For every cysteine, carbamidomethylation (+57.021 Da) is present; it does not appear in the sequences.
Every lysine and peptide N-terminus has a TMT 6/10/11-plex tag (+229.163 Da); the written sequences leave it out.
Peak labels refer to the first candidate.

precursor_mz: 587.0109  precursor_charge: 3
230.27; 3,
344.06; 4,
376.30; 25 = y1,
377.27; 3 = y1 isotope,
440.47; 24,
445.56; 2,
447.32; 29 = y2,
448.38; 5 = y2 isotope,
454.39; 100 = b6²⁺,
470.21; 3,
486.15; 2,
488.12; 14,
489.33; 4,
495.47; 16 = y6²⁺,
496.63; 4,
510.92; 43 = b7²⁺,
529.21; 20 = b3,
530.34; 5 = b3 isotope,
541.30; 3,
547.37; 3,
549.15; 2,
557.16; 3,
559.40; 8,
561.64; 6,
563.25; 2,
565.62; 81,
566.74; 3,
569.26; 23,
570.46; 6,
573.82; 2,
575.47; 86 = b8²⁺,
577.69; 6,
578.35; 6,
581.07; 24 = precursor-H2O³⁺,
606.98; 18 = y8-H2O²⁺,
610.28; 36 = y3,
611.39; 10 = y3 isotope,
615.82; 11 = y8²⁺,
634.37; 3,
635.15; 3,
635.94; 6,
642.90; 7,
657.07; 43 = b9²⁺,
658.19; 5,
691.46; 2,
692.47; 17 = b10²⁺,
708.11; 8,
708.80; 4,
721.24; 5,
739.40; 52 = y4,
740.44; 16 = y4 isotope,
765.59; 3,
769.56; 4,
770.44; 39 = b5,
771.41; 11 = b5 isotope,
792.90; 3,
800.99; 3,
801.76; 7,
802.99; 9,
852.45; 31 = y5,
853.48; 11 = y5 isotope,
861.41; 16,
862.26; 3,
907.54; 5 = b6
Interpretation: AIDQLHLEYAK (confidence 0.99)
Modifications: only the fixed ones; Chemical formula: C75[13C]8H133N17[15N]2O22; Calculated mass: 1758.0082 Da; Precursor mass error: +1.5 ppm; From protein: Alpha-actinin-4 (ACTN4, O43707); Residues: 525-535; Neutral mass: 1758.011 Da; Termini: one end was not made by the enzyme; Residues the ladder does not order: A1-D3, Q4-L5

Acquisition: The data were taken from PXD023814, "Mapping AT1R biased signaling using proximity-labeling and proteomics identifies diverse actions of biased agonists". The biological source of the sample is Homo sapiens. Sample details: material: cells (streptavidin-enriched proximity-labeled proteins); genotype: doxycycline-inducible AT1R-APEX overexpression; extract: biotin-streptavidin enrichment; method: TMT multiplexed labeling, Orbitrap. Proteins were cut into peptides with trypsin. The peptide ions were fragmented by CID. Expect fragment mass errors of up to 0.5 m/z.